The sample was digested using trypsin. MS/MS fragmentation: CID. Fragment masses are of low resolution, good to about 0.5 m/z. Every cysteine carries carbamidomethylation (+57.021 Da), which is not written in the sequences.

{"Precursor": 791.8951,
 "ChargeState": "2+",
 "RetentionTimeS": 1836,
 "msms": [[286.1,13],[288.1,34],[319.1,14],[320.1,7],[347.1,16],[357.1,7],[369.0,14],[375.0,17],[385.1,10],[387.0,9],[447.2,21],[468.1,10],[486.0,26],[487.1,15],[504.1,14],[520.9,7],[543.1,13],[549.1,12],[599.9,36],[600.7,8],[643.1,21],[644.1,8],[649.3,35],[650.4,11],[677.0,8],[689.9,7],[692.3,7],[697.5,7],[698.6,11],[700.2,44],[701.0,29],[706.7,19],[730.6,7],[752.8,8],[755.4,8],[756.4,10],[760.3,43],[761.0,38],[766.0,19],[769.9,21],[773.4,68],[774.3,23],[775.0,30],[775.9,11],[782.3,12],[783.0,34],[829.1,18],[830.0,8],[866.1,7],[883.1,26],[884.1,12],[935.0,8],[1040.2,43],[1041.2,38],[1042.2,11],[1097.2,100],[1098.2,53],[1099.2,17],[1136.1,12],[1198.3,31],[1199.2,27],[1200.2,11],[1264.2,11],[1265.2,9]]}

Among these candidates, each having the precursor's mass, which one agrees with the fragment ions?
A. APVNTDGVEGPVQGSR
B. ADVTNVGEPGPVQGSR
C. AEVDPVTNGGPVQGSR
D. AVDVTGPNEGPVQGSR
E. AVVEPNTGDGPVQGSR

Choose D, AVDVTGPNEGPVQGSR.

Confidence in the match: 99%
Fragment annotation:
319.1,y(3)
447.2,y(4)
643.1,y(6)
700.2,y(7)
829.1,y(8)
1040.2,y(10)
520.9,y(10)^2+
1097.2,y(11)
549.1,y(11)^2+
1198.3,y(12)
599.9,y(12)^2+
649.3,y(13)^2+
706.7,y(14)^2+
756.4,y(15)^2+
286.1,b(3)
385.1,b(4)
486.0,b(5)
543.1,b(6)
883.1,b(9)
1136.1,b(12)
1264.2,b(13)
697.5,y(14)-18^2+
468.1,b(5)-18
866.1,b(9)-17
357.1,a(4)
783.0,prec-18^2+
644.1,y(6) M+1
830.0,y(8) M+1
884.1,b(9) M+1
1098.2,y(11) M+1
1199.2,y(12) M+1
1265.2,b(13) M+1